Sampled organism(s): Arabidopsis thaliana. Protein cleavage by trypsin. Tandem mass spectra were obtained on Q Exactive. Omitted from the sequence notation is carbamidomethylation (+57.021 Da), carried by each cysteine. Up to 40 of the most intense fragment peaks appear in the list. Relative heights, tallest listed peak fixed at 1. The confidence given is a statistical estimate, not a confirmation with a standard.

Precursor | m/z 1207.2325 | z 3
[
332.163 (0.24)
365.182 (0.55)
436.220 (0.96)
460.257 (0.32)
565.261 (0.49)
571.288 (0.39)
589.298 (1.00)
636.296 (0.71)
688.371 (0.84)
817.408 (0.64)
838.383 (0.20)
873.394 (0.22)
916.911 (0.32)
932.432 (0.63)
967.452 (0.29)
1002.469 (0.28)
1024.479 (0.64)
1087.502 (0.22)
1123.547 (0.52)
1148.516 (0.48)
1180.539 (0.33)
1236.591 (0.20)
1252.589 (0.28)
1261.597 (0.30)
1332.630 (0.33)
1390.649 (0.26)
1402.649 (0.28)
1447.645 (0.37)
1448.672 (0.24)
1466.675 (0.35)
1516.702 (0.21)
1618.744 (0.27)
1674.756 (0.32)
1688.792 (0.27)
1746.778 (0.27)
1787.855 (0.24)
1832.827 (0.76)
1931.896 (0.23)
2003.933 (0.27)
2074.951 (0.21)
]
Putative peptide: LMSKEVEDSELADVAAVSAGNNHEVGSMIAEAMSK
Certainty: 99%
Alternative assignments: -
Mods: none
Chemical formula: C149H247N41O57S3
Monoisotopic mass: 3618.6852 Da
Stretches of unproven order: L1-S3, S9-E10, V14-A16, G20-H23, S27-I29, M33-K35
What each peak is:
[
332.163 (0.24) b_3
365.182 (0.55) y_3
436.220 (0.96) y_4
460.257 (0.32) b_4
565.261 (0.49) y_5
571.288 (0.39) b_5-H2O
589.298 (1.00) b_5
636.296 (0.71) y_6
688.371 (0.84) b_6
817.408 (0.64) b_7
838.383 (0.20) unassigned
873.394 (0.22) y_17(2+)
916.911 (0.32) y_18(2+)
932.432 (0.63) b_8
967.452 (0.29) y_9
1002.469 (0.28) unassigned
1024.479 (0.64) y_10
1087.502 (0.22) unassigned
1123.547 (0.52) y_11
1148.516 (0.48) b_10
1180.539 (0.33) unassigned
1236.591 (0.20) y_25(2+)
1252.589 (0.28) y_12
1261.597 (0.30) b_11
1332.630 (0.33) b_12
1390.649 (0.26) unassigned
1402.649 (0.28) unassigned
1447.645 (0.37) b_13
1448.672 (0.24) unassigned
1466.675 (0.35) y_29(2+)
1516.702 (0.21) unassigned
1618.744 (0.27) unassigned
1674.756 (0.32) y_16
1688.792 (0.27) b_16
1746.778 (0.27) unassigned
1787.855 (0.24) b_17
1832.827 (0.76) y_18
1931.896 (0.23) y_19
2003.933 (0.27) unassigned
2074.951 (0.21) unassigned
]